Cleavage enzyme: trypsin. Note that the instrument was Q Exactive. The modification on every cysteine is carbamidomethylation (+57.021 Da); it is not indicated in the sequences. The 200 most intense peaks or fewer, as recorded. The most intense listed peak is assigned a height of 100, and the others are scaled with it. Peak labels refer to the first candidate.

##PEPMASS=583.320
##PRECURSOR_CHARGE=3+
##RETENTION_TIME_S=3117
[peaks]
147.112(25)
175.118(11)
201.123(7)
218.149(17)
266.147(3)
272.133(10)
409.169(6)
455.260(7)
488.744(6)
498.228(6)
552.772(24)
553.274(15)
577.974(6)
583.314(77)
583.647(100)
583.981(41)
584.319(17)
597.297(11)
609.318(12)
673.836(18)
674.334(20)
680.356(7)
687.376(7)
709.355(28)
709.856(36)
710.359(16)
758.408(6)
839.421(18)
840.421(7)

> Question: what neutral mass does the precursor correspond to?
The value is 1746.938 Da, the product of (m/z − 1.00728) and 3.

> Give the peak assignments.
y1 +K at 147.112; y2 +A at 218.149; y8^2+ at 455.260; b2 +RD at 272.133; b4 +PE at 498.228; b5 +V at 597.297; b7 +LE at 839.421; b8^2+ +H at 488.744; b9^2+ +Q at 552.772; b10^2+ +L at 609.318; b11^2+ +E at 673.836; b12^2+ +A at 709.355; y2-NH3 at 201.123; precursor^3+ at 583.314; b9^2+ M+1 at 553.274; precursor^3+ M+1 at 583.647; precursor^3+ M+2 at 583.981; precursor^3+ M+3 at 584.319; b11^2+ M+1 at 674.334; b12^2+ M+1 at 709.856; b12^2+ M+2 at 710.359; b7 M+1 at 840.421

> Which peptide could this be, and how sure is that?
RDPEVLEHQLEALAK (probable)